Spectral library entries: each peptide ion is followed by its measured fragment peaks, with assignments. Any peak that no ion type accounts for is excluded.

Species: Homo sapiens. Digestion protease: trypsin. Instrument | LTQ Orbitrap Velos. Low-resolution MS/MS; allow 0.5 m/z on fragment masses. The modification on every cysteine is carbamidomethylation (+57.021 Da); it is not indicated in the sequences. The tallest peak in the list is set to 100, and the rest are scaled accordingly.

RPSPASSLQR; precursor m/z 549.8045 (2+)
157.20 8 y1-H2O
175.15 34 y1
254.32 15 b2
286.26 15 y2-NH3
323.32 10 b3-H2O
379.95 24 y7^2
509.45 21 b5
590.44 29 y5
591.45 9 y5+i
596.42 14 b6
683.49 30 b7
758.60 55 y7
759.63 19 y7+i
768.55 27 a8
779.61 15 b8-NH3
796.60 40 b8
797.55 16 b8+i
845.67 21 y8
846.62 14 y8+i
896.69 20 a9
907.70 14 b9-NH3
924.66 51 b9
925.66 32 b9+i
942.61 100 y9
943.73 45 y9+i
Probability: 99%